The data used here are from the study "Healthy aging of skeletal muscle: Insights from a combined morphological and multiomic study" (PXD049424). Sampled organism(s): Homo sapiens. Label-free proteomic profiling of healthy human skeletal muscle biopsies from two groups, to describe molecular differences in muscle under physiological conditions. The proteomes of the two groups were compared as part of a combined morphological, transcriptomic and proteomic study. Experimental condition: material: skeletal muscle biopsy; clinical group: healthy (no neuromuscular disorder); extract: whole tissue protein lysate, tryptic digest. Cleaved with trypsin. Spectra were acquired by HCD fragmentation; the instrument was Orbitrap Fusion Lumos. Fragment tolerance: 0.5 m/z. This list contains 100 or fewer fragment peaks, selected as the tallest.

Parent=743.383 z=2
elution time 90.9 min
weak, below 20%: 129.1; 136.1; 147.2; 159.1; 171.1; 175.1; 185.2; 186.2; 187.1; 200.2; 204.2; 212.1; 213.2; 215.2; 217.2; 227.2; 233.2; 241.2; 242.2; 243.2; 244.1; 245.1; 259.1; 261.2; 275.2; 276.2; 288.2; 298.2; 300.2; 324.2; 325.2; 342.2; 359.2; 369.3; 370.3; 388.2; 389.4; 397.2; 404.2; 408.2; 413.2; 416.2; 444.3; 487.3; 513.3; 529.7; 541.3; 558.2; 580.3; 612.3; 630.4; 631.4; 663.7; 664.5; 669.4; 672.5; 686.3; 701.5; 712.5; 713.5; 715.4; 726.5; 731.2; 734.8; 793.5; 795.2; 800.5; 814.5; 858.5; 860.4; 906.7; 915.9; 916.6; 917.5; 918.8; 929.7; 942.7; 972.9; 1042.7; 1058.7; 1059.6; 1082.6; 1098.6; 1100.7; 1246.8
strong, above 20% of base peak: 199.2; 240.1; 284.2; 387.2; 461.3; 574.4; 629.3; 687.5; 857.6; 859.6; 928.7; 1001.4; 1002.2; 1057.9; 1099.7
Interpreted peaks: 147.2 y1, 204.2 y2, 275.2 y3, 404.2 y4, 461.3 y5, 574.4 y6, 687.5 y7, 800.5 y8, 857.6 y9, 928.7 y10, 1042.7 y11, 1099.7 y12, 1246.8 y13, 672.5 y14^2+, 240.1 b2, 387.2 b3, 444.3 b4, 558.2 b5, 629.3 b6, 686.3 b7, 1082.6 b11, 129.1 y1-H2O, 187.1 y2-NH3, 369.3 b3-H2O, 541.3 b5-NH3, 612.3 b6-NH3, 669.4 b7-NH3, 212.1 a2, 359.2 a3, 416.2 a4, 388.2 b3 M+1, 630.4 b6 M+1, 858.5 y9 M+1, 929.7 y10 M+1, 1100.7 y12 M+1
Hits:
1. [+27.9949]-NPFGNAGLLLGEAGK - 0.85
Modified residues: formylation on the N-terminus; Explained intensity: 44%; Bonds covered: 14 of 14; Taxon: Homo sapiens; Residues whose order the peaks leave open: none